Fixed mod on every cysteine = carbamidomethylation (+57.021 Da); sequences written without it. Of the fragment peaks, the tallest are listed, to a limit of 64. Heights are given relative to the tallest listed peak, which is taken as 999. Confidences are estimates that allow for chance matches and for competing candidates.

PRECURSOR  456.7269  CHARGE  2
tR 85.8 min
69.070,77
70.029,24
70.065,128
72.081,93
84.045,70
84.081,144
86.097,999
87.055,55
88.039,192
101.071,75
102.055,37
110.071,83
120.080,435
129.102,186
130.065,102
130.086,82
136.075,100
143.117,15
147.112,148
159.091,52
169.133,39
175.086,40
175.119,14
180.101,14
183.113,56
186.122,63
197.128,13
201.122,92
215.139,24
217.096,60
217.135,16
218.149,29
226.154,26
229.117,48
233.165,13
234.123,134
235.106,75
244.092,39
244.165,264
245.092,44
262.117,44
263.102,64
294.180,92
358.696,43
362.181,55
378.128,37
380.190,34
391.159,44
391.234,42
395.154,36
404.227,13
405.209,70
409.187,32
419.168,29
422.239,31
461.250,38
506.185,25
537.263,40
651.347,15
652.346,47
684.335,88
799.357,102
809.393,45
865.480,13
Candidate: IDFDQFK (confident, 99%)
PTMs: none
Molecular formula: C43H61N9O13
Theoretical neutral mass: 911.4389 Da
Precursor error: +0.4 ppm
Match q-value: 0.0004
Neutral mass: 911.439 Da
Peak annotations:
mz,ion
147.112,y1
294.180,y2
422.239,y3
537.263,y4
684.335,y5
799.357,y6
229.117,b2
129.102,y1-H2O
130.086,y1-NH3
404.227,y3-H2O
405.209,y3-NH3
201.122,a2
235.106,internal-DF-CO
244.092,internal-DQ
263.102,internal-DF
378.128,internal-DFD
391.159,internal-FDQ
506.185,internal-DFDQ
84.045,Q-NH3 immonium
84.081,K-NH3 immonium
86.097,L/I immonium
88.039,D immonium
101.071,Q immonium
120.080,F immonium

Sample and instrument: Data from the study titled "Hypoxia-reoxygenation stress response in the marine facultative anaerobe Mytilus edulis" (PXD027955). The specimen is from Mytilus edulis. Sample details: material: digestive gland mitochondria; extract: phosphoprotein enrichment; treatment: normoxic control. Peptides were generated by digestion with trypsin. The instrument used was Q Exactive.